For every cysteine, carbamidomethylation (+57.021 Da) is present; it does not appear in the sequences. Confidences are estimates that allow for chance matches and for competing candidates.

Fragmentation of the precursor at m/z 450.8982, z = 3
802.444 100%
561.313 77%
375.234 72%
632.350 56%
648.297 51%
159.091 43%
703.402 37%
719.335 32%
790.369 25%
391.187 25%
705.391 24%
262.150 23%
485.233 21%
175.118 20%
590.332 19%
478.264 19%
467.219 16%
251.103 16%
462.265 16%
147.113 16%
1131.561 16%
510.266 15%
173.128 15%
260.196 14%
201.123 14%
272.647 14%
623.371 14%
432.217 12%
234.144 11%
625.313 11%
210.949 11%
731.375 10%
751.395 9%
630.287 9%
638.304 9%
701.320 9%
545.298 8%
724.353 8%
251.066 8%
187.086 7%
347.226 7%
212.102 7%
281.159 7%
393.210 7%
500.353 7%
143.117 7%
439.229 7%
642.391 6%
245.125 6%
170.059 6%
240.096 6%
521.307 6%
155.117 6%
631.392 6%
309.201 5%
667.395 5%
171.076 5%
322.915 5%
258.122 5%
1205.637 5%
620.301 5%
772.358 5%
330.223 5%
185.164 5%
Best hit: (+26)-KADGSYAAWLSR (80%)
Marked peaks:
ion	m/z
y4+	561.31
y3+	375.23
y5+	632.35
b6+	648.30
imm. W	159.09
b7+	719.34
b8+	790.37
y2+	262.15
b5+	485.23
y1+	175.12
b5-H2O+	467.22
internal SY	251.10
internal LS-CO	173.13
internal LS	201.12
y4-NH3++	272.65
b6-H2O+	630.29
b7-H2O+	701.32
y4++	281.16
y2-NH3+	245.13
b1+	155.12
internal AW	258.12
a6+	620.30
b8-H2O+	772.36

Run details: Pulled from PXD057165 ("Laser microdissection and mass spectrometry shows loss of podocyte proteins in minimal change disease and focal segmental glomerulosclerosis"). Sample organism: Homo sapiens. The sample: material: kidney glomeruli (laser-microdissected, FFPE biopsy); clinical group: membranous nephropathy. Digestion enzyme: trypsin. Measured on Q Exactive.